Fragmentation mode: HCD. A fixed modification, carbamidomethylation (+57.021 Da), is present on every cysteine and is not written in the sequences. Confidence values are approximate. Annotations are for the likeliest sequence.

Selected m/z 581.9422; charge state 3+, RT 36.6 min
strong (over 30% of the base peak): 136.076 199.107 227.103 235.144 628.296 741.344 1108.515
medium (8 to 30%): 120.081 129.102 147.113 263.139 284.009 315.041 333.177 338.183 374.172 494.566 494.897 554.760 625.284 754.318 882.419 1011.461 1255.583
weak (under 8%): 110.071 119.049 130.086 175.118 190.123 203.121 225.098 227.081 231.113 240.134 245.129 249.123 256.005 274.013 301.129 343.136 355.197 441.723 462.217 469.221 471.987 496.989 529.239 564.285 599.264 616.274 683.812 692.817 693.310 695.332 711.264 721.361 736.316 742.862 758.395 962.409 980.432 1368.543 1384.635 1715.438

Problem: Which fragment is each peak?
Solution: 136.076 = imm. Y, 235.144 = a2, 227.103 = int. PE, 741.344 = y12²⁺, 1108.515 = y9, 628.296 = y10²⁺, 199.107 = int. PE-CO, 554.760 = y9²⁺, 374.172 = int. PEF, 494.897 = y12³⁺ 13C, 494.566 = y12³⁺, 263.139 = b2, 129.102 = y1-H2O, 625.284 = y5, 1255.583 = y10, 147.113 = y1, 882.419 = y7, 333.177 = y3, 754.318 = y6, 120.081 = imm. F, 1011.461 = y8, 130.086 = y1-NH3, 355.197 = int. PEK, 462.217 = y4, 683.812 = y11-H2O²⁺, 736.316 = y6-H2O, 1384.635 = y11, 245.129 = b2-H2O, 692.817 = y11²⁺

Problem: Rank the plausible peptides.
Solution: YVPEFPEKEYEGEK
Estimated probability: 99%